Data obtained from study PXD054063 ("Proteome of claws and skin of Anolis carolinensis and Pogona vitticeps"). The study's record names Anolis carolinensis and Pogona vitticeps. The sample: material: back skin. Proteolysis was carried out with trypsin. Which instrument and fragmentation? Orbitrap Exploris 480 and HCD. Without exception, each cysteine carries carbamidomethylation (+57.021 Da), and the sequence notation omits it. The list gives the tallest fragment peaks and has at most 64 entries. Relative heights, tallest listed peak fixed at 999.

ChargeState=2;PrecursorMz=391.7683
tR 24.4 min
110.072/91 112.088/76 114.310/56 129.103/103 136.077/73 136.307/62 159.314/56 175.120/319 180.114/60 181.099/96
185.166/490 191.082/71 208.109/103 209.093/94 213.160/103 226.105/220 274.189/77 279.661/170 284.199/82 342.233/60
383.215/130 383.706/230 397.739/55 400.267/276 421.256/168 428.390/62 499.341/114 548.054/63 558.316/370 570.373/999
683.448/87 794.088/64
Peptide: VIAVPKR 98%
PTMs: none
Elemental formula: C36H67N11O8
Backbone bonds with an ion: 5 of 6
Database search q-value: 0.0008
Protein match: Titin (TTN, A0ABM5EUM0)
Protein positions: 11386-11392
Protein's organism: Pogona vitticeps
Precursor neutral mass: 781.522 Da
Fragment annotation:
175.120 → y1
400.267 → y3
499.341 → y4
570.373 → y5
683.448 → y6
342.233 → y6 2+
213.160 → b2
284.199 → b3
185.166 → a2
112.088 → R-NH3 immonium